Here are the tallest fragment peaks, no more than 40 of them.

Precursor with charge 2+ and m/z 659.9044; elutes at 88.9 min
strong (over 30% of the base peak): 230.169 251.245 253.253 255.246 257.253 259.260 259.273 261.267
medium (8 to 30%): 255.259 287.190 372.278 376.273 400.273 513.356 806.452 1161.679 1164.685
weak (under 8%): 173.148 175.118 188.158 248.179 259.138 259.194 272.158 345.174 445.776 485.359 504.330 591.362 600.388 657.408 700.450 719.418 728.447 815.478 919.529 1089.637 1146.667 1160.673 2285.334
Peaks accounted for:
y1 +K[TMT6plex]	376.273
y2 +Q	504.330
y3 +S	591.362
y5 +GA	719.418
y6 +S	806.452
y7 +L	919.529
b1 +[TMT6plex]-G	287.190
b2 +L	400.273
b3 +L	513.356
b4 +S	600.388
b5 +G	657.408
b6 +A	728.447
b7 +S	815.478
a1	259.194
a2	372.278
a3	485.359
a6	700.450
tag ion	230.169
Best candidate: [TMT6plex]-GLLSGASQK[TMT6plex] (prob. 0.99)
PTMs: a TMT 6/10/11-plex tag on the N-terminus and a TMT 6/10/11-plex tag on K9 | Mass error: -6.0 ppm | Cleavages seen: 8 of 8 | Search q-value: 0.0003 | Protein's organism: Mytilus galloprovincialis | Neutral mass: 1317.794 Da | Order taken from the database: none

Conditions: Source species: Mytilus galloprovincialis. Conditions of this sample: material: oocytes; multiplexed conditions: seawater control, DMSO 1.5 M, ethylene glycol 1.5 M, each cryoprotectant with flash freezing or monitored slow freezing; fraction: 7. Digestion of the proteins employed trypsin. Spectra from LTQ Orbitrap Elite.